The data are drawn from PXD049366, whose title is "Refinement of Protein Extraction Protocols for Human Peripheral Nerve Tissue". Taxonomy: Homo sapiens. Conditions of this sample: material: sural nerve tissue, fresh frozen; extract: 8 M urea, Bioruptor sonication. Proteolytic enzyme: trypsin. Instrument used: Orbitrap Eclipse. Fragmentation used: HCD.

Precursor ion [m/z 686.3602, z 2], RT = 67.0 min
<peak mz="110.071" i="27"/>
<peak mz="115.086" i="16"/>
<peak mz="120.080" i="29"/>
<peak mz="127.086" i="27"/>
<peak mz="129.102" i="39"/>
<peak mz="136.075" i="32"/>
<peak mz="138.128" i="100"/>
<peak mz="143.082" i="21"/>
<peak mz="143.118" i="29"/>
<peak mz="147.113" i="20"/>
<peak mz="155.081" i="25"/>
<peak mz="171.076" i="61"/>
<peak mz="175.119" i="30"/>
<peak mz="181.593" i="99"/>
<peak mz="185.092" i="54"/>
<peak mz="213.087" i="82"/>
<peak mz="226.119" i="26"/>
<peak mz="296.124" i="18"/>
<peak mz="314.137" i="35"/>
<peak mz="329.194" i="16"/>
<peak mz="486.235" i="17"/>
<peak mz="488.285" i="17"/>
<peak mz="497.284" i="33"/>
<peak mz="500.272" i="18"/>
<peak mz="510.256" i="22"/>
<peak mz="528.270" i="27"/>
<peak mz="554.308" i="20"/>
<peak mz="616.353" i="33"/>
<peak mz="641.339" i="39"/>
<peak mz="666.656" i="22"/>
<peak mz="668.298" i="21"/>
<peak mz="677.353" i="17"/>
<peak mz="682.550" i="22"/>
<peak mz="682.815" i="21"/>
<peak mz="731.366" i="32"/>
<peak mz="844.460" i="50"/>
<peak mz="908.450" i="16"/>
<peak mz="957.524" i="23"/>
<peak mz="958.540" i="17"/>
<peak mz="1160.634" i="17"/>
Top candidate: PDTTLLDLQNNK
Est. probability: 0.99
Calculated mass: 1370.7042 Da
Mass error: +1.2 ppm
Backbone bonds with an ion: 7 of 11
Protein: Decorin (DCN, P07585)
Position in protein: 81-92
Organism: Homo sapiens
Stretches of unproven order: P1-D2, L8-N11
Annotation:
147.113,y1 +K
616.353,y5
731.366,y6 +D
844.460,y7 +L
957.524,y8 +L
213.087,b2 +PD
314.137,b3 +T
528.270,b5 +TL
641.339,b6 +L
129.102,y1-18
486.235,y4-17
296.124,b3-18
510.256,b5-18
185.092,a2
500.272,a5
677.353,p-18(2+)